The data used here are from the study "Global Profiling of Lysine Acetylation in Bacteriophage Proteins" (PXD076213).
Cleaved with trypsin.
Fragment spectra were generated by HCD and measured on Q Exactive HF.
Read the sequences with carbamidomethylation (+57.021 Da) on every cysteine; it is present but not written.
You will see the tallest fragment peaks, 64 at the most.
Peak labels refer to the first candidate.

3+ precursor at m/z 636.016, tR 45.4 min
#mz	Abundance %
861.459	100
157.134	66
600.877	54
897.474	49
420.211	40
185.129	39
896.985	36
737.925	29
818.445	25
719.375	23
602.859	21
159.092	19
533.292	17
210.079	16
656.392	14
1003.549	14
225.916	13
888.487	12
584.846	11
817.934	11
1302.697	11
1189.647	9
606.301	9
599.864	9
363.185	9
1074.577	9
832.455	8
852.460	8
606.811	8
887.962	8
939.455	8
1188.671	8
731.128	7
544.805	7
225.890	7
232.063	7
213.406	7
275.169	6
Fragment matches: 157.134 -> a2, 159.092 -> W immonium, 185.129 -> b2, 363.185 -> y3, 420.211 -> y4, 533.292 -> y5, 656.392 -> y11++, 719.375 -> y6, 737.925 -> y12++, 817.934 -> y13++, 832.455 -> y7, 852.460 -> y14-H2O++, 861.459 -> y14++, 887.962 -> y15-H2O++, 896.985 -> y15++, 1074.577 -> b9
Match: LASCYLRPLIWIGSEK, 99%
Mods: only the fixed ones
Molecular formula: C88H140N22O23S
Backbone bonds with an ion: 10 of 15
Neutral mass: 1905.026 Da
Residues whose order the peaks leave open: L6-L9, S14-K16